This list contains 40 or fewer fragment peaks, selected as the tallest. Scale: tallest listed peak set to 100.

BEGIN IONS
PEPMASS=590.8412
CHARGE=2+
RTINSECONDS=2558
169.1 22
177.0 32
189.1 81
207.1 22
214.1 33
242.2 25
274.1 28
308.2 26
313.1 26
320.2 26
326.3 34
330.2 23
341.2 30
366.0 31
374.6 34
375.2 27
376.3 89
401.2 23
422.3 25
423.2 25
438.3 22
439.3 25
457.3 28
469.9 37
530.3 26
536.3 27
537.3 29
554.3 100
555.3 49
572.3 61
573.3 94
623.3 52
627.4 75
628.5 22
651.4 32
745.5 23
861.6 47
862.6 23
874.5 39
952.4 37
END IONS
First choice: QIVVNPPLMGL
Probability correct: 99%
Mods: none; Calculated monoisotopic mass: 1179.6686 Da; Precursor mass error: -0.6 ppm; Measured neutral mass: 1179.668 Da; Order not shown by the fragments: Q1-I2, V4-N5, P7-L8, G10-L11
Interpreted peaks: 189.1 y(2) | 214.1 a(2) | 242.2 b(2) | 320.2 y(3) | 341.2 b(3) | 422.3 b(4)-H2O | 530.3 y(5) | 536.3 b(5)-H2O | 537.3 b(5)-NH3 | 554.3 b(5) | 555.3 b(5) iso1 | 627.4 y(6) | 628.5 y(6) iso1 | 651.4 b(6) | 861.6 b(8) | 862.6 b(8) iso1

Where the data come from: Sample conditions: organism: enrichment culture (Acetobacterium wieringae and Comamonas sp.); material: cells; medium: H2/bicarbonate minimal medium; treatment: no isoprene; time: 10 days. The proteins underwent trypsin digestion. How were the spectra acquired? On Orbitrap Fusion Lumos, using HCD. Fragments were measured at unit resolution, so match them within 0.5 m/z.